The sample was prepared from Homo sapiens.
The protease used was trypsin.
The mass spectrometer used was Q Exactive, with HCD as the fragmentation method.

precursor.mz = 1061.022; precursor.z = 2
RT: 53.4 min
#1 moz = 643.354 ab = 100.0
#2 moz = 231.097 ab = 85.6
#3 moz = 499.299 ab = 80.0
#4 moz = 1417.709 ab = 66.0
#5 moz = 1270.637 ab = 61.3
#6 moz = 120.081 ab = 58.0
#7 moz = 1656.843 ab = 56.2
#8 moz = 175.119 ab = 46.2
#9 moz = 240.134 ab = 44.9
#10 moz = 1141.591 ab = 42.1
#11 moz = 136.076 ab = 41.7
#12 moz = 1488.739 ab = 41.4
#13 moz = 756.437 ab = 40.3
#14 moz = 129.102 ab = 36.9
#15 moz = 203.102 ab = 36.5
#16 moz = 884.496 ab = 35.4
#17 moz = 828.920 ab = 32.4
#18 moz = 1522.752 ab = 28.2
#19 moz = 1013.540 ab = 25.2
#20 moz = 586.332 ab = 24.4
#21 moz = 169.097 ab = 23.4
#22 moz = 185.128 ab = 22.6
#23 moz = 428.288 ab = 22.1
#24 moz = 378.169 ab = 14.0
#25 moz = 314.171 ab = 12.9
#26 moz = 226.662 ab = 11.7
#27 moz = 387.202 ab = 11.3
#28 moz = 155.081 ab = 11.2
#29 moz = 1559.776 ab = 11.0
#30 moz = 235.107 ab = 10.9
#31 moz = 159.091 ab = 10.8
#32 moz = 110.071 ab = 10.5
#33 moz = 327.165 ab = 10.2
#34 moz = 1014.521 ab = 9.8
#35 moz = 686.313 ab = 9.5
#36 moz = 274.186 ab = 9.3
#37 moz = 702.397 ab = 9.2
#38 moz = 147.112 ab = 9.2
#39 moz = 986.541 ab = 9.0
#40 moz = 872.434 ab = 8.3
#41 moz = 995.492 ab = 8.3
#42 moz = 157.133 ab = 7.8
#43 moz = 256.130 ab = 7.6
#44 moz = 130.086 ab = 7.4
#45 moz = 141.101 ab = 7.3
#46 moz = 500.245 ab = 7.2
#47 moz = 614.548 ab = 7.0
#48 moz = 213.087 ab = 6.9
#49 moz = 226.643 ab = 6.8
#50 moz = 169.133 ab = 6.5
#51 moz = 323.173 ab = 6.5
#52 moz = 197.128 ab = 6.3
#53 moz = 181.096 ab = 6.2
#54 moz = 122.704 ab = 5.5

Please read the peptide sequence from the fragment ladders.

A precursor at m/z 1061.022 with charge 2+ means a neutral mass of 2120.029 Da.

y ladder from the C-terminus, baseline water + proton = 19.018:
y1 175.119: +156.101 = R
y2 274.186: +99.067 = V
y4 499.299: +225.113 = a gap, perhaps P + Q
y5 586.332: +87.033 = S
y6 643.354: +57.022 = G
y7 756.437: +113.083 = L/I
y8 884.496: +128.059 = Q
y9 1013.540: +129.044 = E
y10 1141.591: +128.051 = Q
y11 1270.637: +129.046 = E
y12 1417.709: +147.072 = F
y13 1488.739: +71.030 = A
y14 1559.776: +71.037 = A
y15 1656.843: +97.067 = P
MH+ minus the last y ion: 464.19 = a gap of unknown composition

From the N-terminus, the b series, with one proton (1.007) as its origin:
b2 231.097: +230.090 = a gap, perhaps E + T, or M + V
b3 378.169: +147.072 = F

Across the two ladders, b 378.169 to the complement of y 1656.843: 87.03 = S

These steps get as far as [230.090 Da]FSPAAFEQEQLGS[225.113 Da]VR, leaving the gaps open. L = Leu or Ile.

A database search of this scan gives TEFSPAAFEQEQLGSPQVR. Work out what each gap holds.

- TE: calculated 230.090, observed 230.090
- PQ: calculated 225.111, observed 225.113
The peptide's calculated mass is 2120.017 Da.

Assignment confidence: very high
Assignments: 643.354 (y6) | 231.097 (b2) | 499.299 (y4) | 1417.709 (y12) | 1270.637 (y11) | 120.081 (imm. F) | 1656.843 (y15) | 175.119 (y1) | 240.134 (PAA internal) | 1141.591 (y10) | 1488.739 (y13) | 756.437 (y7) | 203.102 (a2) | 884.496 (y8) | 828.920 (y15^2+) | 1013.540 (y9) | 586.332 (y5) | 169.097 (PA internal) | 378.169 (b3) | 387.202 (PAAF internal) | 1559.776 (y14) | 235.107 (FS internal) | 327.165 (SPAA internal) | 686.313 (b7-H2O) | 274.186 (y2) | 872.434 (y16^2+) | 256.130 (SPA internal) | 141.101 (PA-CO internal) | 213.087 (b2-H2O)